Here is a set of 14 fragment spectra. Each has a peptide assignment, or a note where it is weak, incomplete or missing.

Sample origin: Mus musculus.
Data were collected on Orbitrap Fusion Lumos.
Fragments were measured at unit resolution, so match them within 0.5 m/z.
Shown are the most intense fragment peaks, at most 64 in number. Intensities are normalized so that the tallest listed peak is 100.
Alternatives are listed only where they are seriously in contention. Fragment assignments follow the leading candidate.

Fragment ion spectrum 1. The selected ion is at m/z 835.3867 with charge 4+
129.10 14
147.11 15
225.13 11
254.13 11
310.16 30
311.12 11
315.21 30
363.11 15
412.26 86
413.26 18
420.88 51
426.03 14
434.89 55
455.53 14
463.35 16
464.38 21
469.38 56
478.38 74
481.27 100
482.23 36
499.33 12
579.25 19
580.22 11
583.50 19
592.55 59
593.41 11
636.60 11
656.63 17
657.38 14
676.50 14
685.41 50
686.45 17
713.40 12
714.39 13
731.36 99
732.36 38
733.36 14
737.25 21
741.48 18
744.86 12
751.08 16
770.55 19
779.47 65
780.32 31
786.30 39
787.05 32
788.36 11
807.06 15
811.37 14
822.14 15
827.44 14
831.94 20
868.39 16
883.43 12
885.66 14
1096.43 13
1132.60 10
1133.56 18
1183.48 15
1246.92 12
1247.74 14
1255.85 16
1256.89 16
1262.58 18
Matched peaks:
- 481.27: b5
- 1133.56: b11
- 1247.74: b12
- 786.30: b15 2+
- 254.13: y2-H2O
- 868.39: y7-H3PO4
- 434.89: y7-H3PO4 2+
- 478.38: y8-H3PO4 2+
- 1183.48: y10-H3PO4
- 592.55: y10-H3PO4 2+
- 685.41: y12-H3PO4 2+
- 779.47: y14-H3PO4 2+
- 885.66: y16-H3PO4 2+
- 713.40: b7-H2O
- 714.39: y5 or b7-NH3
- 731.36: b7 or y6-H3PO4
- 1255.85: b24 2+ or y23-H3PO4 2+
- 482.23: b5 isotope
Interpretation: KAPSPIHETATNSHVLGMGEDLSHDNT(ph)FPR (95%)
Mods: phosphorylation on T27 | Calculated mass: 3337.5187 Da | Mass error: -0.3 ppm | Bond coverage: 4 of 29

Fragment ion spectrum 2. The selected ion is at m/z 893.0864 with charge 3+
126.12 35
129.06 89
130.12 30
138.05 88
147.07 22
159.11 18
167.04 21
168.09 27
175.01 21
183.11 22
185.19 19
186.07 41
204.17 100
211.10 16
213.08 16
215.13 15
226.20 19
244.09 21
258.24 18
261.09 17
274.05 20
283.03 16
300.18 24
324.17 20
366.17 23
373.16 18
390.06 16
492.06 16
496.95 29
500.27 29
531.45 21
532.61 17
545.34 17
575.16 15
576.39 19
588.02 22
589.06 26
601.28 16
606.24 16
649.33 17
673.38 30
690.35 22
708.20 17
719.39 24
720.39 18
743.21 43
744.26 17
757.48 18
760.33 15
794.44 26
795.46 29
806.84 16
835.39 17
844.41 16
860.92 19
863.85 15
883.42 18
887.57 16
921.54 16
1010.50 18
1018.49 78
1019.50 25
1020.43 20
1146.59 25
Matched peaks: no ion series assigned
Interpretation: unknown

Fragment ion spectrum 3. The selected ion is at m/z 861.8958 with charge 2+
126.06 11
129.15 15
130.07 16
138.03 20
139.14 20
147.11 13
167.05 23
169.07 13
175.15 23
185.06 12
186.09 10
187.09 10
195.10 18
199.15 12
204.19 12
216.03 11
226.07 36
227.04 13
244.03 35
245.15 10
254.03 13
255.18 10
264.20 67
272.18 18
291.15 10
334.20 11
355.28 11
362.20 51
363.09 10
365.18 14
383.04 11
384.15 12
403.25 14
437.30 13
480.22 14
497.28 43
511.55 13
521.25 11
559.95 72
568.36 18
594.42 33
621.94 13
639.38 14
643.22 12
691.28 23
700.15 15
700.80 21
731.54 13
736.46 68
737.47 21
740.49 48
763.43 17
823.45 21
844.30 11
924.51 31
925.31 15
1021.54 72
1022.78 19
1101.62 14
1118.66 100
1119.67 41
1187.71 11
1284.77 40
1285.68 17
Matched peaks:
- 175.15: y1
- 272.18: y2
- 497.28: y4
- 568.36: y5
- 639.38: y6
- 736.46: y7
- 823.45: y8
- 924.51: y9
- 1021.54: y10
- 511.55: y10 2+
- 1118.66: y11
- 559.95: y11 2+
- 740.49: y14 2+
- 244.03: b2
- 1101.62: y11-NH3
- 1187.71: y12-H3PO4
- 594.42: y12-H3PO4 2+
- 1284.77: y13-H3PO4
- 226.07: b2-H2O
- 216.03: a2
- 737.47: y7 isotope
- 925.31: y9 isotope
- 1119.67: y11 isotope
Interpretation: ENPPS(ph)PPTSPAAPQPR (99%)
Mods: phosphorylation on S5 | Calculated mass: 1721.7774 Da | Mass error: -0.2 ppm | Bond coverage: 11 of 15 | Protein: Swi5-dependent recombination DNA repair protein 1 homolog (Sfr1, Q8BP27)

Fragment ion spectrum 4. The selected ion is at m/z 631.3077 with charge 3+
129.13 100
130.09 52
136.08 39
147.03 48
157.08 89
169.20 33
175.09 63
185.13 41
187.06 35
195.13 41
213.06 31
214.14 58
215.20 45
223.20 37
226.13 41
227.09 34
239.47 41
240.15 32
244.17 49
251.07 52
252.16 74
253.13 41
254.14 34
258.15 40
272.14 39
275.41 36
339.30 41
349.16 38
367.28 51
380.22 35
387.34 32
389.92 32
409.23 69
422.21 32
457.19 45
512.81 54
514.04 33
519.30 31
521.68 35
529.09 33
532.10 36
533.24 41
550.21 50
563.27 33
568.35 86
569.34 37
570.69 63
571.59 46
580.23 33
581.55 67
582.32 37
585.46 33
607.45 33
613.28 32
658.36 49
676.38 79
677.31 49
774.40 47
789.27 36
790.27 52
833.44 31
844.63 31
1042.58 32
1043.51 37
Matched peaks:
- 175.09: y1
- 409.23: y3
- 774.40: y6
- 1043.51: y9
- 570.69: y10 2+
- 185.13: b2
- 157.08: a2 or y1-H2O
Interpretation: ALPGPSTQPPATPTS(ph)PHR (90%) or ALPGPSTQPPATPT(ph)SPHR (5%)
Localization is not certain.
Mods: phosphorylation on S15 | Calculated mass: 1890.8989 Da | Mass error: +1.2 ppm | Bond coverage: 6 of 17 | Protein: Striated muscle-specific serine/threonine-protein kinase (Speg, Q62407) | Location: 323-340

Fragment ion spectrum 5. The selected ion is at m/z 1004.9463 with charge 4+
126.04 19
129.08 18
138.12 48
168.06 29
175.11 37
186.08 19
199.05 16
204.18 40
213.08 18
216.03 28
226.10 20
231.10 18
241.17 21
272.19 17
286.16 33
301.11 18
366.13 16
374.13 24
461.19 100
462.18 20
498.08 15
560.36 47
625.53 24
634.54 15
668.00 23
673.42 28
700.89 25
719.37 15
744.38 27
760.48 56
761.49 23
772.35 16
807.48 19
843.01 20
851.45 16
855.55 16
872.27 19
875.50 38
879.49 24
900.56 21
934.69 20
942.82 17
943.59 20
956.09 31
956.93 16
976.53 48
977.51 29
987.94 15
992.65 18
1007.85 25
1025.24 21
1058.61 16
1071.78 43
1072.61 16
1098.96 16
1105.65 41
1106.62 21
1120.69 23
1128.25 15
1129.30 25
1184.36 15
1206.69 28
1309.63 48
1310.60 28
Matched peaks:
- 175.11: y1
- 374.13: y3
- 461.19: y4
- 231.10: y4 2+
- 560.36: y5
- 673.42: y6
- 760.48: y7
- 875.50: y8
- 976.53: y9
- 1105.65: y10
- 1206.69: y11
- 216.03: b3
- 744.38: b8
- 1309.63: b13
- 772.35: b15 2+
- 851.45: b17 2+
- 1120.69: b22 2+
- 286.16: y2-NH3
- 1071.78: b22-H3PO4 2+
- 462.18: y4 isotope
- 761.49: y7 isotope
- 977.51: y9 isotope
- 1106.62: y10 isotope
- 1310.60: b13 isotope
Interpretation: TGGIGDSRPPSFHPHASGGS(ph)QENLDNDTETDSLVSAQR (80%) or TGGIGDSRPPSFHPHAS(ph)GGSQENLDNDTETDSLVSAQR (15%)
Localization is not certain.
Protein: Segment polarity protein dishevelled homolog DVL-3 (Dvl3, Q61062) | Location: 106-143

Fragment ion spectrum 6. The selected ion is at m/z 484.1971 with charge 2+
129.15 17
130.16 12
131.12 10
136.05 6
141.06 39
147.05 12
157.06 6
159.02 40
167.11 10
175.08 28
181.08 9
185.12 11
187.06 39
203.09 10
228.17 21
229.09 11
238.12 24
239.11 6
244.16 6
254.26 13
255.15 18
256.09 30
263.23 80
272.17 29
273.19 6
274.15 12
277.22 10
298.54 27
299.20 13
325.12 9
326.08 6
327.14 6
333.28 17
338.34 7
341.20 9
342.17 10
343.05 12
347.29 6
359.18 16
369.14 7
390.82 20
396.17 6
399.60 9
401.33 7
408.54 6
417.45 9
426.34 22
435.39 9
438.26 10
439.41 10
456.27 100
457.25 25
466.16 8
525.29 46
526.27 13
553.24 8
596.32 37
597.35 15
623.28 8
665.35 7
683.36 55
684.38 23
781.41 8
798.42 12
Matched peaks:
- 175.08: y1
- 272.17: y2
- 359.18: y3
- 456.27: y4
- 623.28: y5
- 781.41: y7
- 187.06: b2
- 274.15: b3
- 157.06: y1-H2O
- 255.15: y2-NH3
- 341.20: y3-H2O
- 438.26: y4-H2O
- 525.29: y5-H3PO4
- 263.23: y5-H3PO4 2+
- 596.32: y6-H3PO4
- 683.36: y7-H3PO4
- 798.42: y8-H3PO4
- 256.09: b3-H2O
- 327.14: b4-H2O
- 159.02: a2
- 342.17: y3-NH3 or y7-H3PO4 2+
- 435.39: prec-H3PO4 2+
- 457.25: y4 isotope
- 526.27: y5-H3PO4 isotope
- 597.35: y6-H3PO4 isotope
- 684.38: y7-H3PO4 isotope
Interpretation: ADSAS(ph)PSPR (98%)
Mods: phosphorylation on S5 | Calculated mass: 966.3808 Da | Mass error: -1.2 ppm | Bond coverage: 7 of 8 | Protein: G protein-regulated inducer of neurite outgrowth 1 (Gprin1, Q3UNH4) | Location: 616-624

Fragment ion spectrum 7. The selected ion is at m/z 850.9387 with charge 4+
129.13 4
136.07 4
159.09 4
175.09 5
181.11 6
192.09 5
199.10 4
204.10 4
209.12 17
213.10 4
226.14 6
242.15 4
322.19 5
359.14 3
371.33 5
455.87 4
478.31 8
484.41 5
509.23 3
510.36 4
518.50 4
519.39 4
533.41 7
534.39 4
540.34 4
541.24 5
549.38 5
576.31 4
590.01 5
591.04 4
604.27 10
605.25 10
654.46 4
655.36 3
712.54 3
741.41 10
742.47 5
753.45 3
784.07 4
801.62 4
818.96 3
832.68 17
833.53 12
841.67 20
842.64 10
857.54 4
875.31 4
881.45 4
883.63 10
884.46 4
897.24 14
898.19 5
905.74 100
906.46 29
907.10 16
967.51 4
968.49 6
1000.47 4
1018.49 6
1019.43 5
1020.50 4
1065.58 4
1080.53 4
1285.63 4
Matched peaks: no ion series assigned
Interpretation: none found

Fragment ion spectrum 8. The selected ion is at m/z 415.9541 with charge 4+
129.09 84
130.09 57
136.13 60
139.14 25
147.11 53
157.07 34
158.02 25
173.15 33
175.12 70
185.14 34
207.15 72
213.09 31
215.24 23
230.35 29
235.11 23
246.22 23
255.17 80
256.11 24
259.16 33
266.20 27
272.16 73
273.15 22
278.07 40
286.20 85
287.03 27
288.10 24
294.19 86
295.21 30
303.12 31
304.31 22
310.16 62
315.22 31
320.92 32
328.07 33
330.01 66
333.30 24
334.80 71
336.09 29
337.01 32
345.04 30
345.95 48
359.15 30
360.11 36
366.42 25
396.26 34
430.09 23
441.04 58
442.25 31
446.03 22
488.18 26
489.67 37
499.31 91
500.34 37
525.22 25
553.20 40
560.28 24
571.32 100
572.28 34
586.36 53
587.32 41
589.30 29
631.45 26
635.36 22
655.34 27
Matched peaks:
- 175.12: y1
- 272.16: y2
- 442.25: y4
- 499.31: y5
- 586.36: y6
- 294.19: b2
- 157.07: y1-H2O
- 333.30: y7-H2O 2+
- 635.36: y13-H3PO4 2+
- 571.32: b5-H3PO4
- 129.09: a1
- 266.20: a2
- 500.34: y5 isotope
- 572.28: b5-H3PO4 isotope
Interpretation: RHPPT(ph)PPDPSGGLPR (90%) or RHPPTPPDPS(ph)GGLPR (5%)
Localization is not certain.
Mods: phosphorylation on T5 | Calculated mass: 1659.7883 Da | Mass error: -0.6 ppm | Bond coverage: 6 of 14 | Protein: Gamma-aminobutyric acid type B receptor subunit 1 (Gabbr1, Q9WV18) | Location: 925-939

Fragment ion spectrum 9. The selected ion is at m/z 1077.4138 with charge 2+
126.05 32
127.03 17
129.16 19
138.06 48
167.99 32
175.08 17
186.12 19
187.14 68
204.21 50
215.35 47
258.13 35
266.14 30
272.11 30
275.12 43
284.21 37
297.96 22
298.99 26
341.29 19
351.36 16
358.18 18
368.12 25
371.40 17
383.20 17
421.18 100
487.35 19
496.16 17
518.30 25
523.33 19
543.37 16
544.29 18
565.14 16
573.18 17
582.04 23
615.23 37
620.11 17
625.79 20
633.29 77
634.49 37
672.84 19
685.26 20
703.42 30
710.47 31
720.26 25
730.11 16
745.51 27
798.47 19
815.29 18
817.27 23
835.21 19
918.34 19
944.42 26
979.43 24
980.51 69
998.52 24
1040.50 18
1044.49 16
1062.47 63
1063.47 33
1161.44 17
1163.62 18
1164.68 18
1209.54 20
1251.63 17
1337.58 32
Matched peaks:
- 284.21: y2
- 421.18: y3
- 633.29: y5
- 272.11: b3
- 129.16: y1-H2O
- 266.14: y2-H2O
- 518.30: y4-H2O
- 817.27: y7-H3PO4
- 918.34: y8-H3PO4
- 1062.47: y10-H3PO4
- 1163.62: y11-H3PO4
- 625.79: y12-H3PO4 2+
- 1337.58: y13-H3PO4
- 187.14: a2
- 1063.47: y10-H3PO4 isotope
Interpretation: DVGDGSSTSSTGSTDS(ph)PDHHK (40%) or DVGDGSSTSSTGST(ph)DSPDHHK (30%) or DVGDGSSTSSTGS(ph)TDSPDHHK (10%) or DVGDGS(ph)STSSTGSTDSPDHHK (5%)
Localization is not certain.
Protein: Coiled-coil domain-containing protein 85A (Ccdc85a, Q5SP85) | Location: 201-221

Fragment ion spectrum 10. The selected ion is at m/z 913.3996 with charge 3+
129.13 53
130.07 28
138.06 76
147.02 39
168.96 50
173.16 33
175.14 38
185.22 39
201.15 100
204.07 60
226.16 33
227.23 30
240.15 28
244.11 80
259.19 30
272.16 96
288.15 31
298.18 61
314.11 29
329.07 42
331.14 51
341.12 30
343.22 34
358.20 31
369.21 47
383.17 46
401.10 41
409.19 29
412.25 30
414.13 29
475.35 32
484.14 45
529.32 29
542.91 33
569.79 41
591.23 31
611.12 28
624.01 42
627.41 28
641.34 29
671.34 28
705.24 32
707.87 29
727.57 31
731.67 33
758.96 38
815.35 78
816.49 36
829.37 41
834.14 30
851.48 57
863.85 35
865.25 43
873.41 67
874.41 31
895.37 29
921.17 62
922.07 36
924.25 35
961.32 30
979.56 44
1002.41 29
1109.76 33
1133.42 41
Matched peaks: no ion series assigned
Interpretation: none found

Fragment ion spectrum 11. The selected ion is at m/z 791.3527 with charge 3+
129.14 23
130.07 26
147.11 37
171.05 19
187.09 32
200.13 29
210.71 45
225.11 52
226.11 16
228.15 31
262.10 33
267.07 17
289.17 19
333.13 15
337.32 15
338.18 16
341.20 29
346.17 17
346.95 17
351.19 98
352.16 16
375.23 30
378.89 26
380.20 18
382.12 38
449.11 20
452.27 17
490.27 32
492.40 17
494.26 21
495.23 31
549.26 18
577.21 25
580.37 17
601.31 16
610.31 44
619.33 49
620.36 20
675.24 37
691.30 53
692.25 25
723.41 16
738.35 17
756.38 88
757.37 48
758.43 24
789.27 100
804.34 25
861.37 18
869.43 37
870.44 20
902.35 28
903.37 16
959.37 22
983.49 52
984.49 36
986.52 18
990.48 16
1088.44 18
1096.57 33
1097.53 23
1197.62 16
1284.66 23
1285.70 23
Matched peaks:
- 147.11: y1
- 262.10: y2
- 375.23: y3
- 490.27: y4
- 619.33: y5
- 756.38: y6
- 378.89: y6 2+
- 869.43: y7
- 983.49: y8
- 492.40: y8 2+
- 1096.57: y9
- 1197.62: y10
- 1284.66: y11
- 225.11: b2
- 449.11: b4
- 675.24: b6
- 338.18: b6 2+
- 789.27: b7
- 902.35: b8
- 959.37: b9
- 1088.44: b10
- 129.14: y1-H2O
- 130.07: y1-NH3
- 601.31: y5-H2O
- 738.35: y6-H2O
- 351.19: b4-H3PO4
- 577.21: b6-H3PO4
- 289.17: b6-H3PO4 2+
- 691.30: b7-H3PO4
- 346.17: b7-H3PO4 2+
- 804.34: b8-H3PO4
- 861.37: b9-H3PO4
- 990.48: b10-H3PO4 or b18-H2O 2+
- 352.16: b4-H3PO4 isotope
- 620.36: y5 isotope
- 692.25: b7-H3PO4 isotope
- 757.37: y6 isotope
- 870.44: y7 isotope
- 903.37: b8 isotope
- 984.49: y8 isotope
- 1097.53: y9 isotope
- 1285.70: y11 isotope
Interpretation: HSGS(ph)PENLGESTLNIHEDLDK (95%)
Mods: phosphorylation on S4 | Calculated mass: 2371.0329 Da | Mass error: +1.4 ppm | Bond coverage: 17 of 20 | Protein: Nuclear receptor coactivator 7 (Ncoa7, Q6DFV7) | Location: 497-517

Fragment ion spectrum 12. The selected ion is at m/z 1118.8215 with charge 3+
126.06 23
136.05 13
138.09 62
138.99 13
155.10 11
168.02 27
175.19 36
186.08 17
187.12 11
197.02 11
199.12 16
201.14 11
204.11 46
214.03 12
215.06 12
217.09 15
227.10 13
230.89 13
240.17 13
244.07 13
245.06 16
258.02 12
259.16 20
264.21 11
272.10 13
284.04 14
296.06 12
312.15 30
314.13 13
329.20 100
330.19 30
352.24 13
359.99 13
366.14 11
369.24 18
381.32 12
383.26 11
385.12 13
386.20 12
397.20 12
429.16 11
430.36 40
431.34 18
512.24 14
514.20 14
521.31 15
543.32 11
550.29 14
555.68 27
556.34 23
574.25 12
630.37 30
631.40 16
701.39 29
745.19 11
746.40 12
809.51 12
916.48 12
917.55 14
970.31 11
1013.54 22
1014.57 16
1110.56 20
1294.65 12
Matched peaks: no ion series assigned
Interpretation: unassigned

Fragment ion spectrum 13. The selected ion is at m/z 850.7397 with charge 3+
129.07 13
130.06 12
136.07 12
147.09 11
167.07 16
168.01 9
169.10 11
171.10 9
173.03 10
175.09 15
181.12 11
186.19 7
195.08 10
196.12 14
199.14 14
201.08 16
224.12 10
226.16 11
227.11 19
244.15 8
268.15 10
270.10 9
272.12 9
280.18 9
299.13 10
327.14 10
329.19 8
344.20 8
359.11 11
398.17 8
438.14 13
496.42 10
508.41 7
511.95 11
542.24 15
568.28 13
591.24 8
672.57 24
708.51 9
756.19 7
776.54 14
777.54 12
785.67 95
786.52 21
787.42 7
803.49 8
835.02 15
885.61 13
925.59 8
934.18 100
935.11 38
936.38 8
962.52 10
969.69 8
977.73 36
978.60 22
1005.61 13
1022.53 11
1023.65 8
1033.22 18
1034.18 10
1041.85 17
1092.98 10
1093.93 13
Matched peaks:
- 175.09: y1
- 359.11: y3
- 925.59: y8
- 1022.53: y9
- 511.95: y9 2+
- 591.24: y11 2+
- 672.57: y12 2+
- 785.67: y14 2+
- 835.02: y15 2+
- 885.61: y16 2+
- 934.18: y17 2+
- 977.73: y18 2+
- 1041.85: y19 2+
- 1092.98: y20 2+
- 244.15: y2-H2O
- 708.51: y6-NH3
- 1005.61: y9-NH3
- 171.10: b2-H3PO4
- 268.15: b3-H3PO4
- 186.19: b4-H3PO4 2+
- 969.69: b19-H3PO4 2+
- 136.07: imm Y
- 1023.65: y9 isotope
Interpretation: TS(ph)PCQSPTVPEYSAPSLPIRPSR (90%) or T(ph)SPCQSPTVPEYSAPSLPIRPSR (10%)
Localization is not certain.
Mods: phosphorylation on S2 | Calculated mass: 2549.1985 Da | Mass error: -0.5 ppm | Bond coverage: 13 of 22 | Protein: Synaptojanin-1 (Synj1, Q8CHC4) | Location: 1048-1070

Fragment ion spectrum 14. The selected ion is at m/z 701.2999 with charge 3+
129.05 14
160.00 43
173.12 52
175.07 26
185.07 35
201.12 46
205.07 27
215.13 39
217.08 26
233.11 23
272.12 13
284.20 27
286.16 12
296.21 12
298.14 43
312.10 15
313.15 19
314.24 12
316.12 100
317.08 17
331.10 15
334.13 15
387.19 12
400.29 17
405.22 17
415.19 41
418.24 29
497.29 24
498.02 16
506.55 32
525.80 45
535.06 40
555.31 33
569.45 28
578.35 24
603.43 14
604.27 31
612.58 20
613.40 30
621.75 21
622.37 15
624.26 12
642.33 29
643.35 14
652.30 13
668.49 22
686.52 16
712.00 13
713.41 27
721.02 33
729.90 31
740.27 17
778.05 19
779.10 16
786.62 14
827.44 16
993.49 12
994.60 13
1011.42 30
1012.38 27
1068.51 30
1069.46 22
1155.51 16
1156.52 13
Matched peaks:
- 175.07: y1
- 740.27: y6
- 624.26: y18 3+
- 233.11: b2
- 334.13: b3
- 993.49: b10
- 497.29: b10 2+
- 331.10: y3-H2O
- 418.24: y4-H3PO4
- 642.33: y6-H3PO4
- 713.41: y7-H3PO4
- 827.44: y8-H3PO4
- 1068.51: y11-H3PO4
- 535.06: y11-H3PO4 2+
- 1155.51: y12-H3PO4
- 578.35: y12-H3PO4 2+
- 621.75: y13-H3PO4 2+
- 686.52: y14-H3PO4 2+
- 729.90: y15-H3PO4 2+
- 786.62: y16-H3PO4 2+
- 215.13: b2-H2O
- 316.12: b3-H2O
- 205.07: a2
- 405.22: a4
- 415.19: b4-H2O or y13-H3PO4 3+
- 506.55: y10-H3PO4 2+ or y9 2+
- 555.31: y10 2+ or y5-H3PO4
- 643.35: y6-H3PO4 isotope
- 1069.46: y11-H3PO4 isotope
- 1156.52: y12-H3PO4 isotope
Interpretation: MTTVLSESSGPSNASHS(ph)SSR (60%) or MTTVLSESSGPSNASHSSS(ph)R (20%) or MTTVLSESSGPSNASHSS(ph)SR (15%)
Localization is not certain.
Protein: Phospholipid transfer protein C2CD2L (C2cd2l, Q80X80) | Location: 478-497